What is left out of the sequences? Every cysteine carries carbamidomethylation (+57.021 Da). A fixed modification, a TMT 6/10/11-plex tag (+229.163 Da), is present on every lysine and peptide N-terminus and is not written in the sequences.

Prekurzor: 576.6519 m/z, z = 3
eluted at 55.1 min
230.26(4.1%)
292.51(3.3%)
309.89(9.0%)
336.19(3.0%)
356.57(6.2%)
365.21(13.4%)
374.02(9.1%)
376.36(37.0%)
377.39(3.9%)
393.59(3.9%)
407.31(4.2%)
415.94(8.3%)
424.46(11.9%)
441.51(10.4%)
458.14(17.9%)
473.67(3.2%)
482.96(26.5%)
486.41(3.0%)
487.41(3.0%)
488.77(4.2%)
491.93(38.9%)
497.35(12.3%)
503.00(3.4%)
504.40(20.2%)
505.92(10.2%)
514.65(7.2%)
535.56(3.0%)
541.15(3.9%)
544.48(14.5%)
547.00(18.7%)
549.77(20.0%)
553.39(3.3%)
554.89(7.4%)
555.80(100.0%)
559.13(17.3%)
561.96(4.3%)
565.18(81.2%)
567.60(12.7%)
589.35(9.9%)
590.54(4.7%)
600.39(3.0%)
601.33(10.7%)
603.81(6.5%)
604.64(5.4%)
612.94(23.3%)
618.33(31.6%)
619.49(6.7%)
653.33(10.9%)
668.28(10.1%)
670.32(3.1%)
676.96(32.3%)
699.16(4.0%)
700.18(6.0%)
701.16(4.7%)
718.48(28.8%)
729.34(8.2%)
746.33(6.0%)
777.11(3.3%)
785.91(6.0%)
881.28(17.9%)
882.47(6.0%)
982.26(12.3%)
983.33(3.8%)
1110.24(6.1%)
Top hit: M[Oxidation]LVEYTQNQK (confident, 99%)
PTMs: oxidation on M1; Mass error: +0.5 ppm; Bond coverage: 7 of 9; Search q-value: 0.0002; Protein: Regulation of nuclear pre-mRNA domain-containing protein 1B (RPRD1B, Q9NQG5); Organism: Homo sapiens; Order not shown by the fragments: M1-V3
Peak annotations: b7²⁺ (555.80), b6²⁺ (491.93), y1 (376.36), y3 (618.33), b4 (718.48), b6-H2O²⁺ (482.96), b8²⁺ (612.94), y2 (504.40), b7-H2O²⁺ (547.00), b5 (881.28), y5²⁺ (424.46), y3-NH3 (601.33), b5²⁺ (441.51), y6²⁺ (505.92), b3 (589.35), y4²⁺ (374.02), y3²⁺ (309.89), y4-NH3 (729.34), y3 isotope (619.49), b5 isotope (882.47), y4 (746.33), b3 isotope (590.54), y3-H2O (600.39), y2-H2O (486.41), y2-NH3 (487.41)

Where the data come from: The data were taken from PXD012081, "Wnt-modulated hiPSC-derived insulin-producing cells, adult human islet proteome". This sample is of Homo sapiens origin. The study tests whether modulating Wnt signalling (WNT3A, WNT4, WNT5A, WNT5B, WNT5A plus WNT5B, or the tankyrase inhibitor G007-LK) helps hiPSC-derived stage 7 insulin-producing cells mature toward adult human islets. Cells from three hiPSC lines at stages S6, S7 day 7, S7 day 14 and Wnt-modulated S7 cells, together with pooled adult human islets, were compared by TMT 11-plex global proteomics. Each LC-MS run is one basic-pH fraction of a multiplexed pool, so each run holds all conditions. Recorded for this sample: run type: fraction series; material: hiPSC-derived pancreatic endocrine cells and adult pancreatic islets (mixed in TMT pool); extract: basic pH reversed-phase peptide fraction. Enzyme: trypsin. Instrument: Orbitrap Fusion (fragmentation by CID). Fragments were measured at unit resolution, so match them within 0.5 m/z.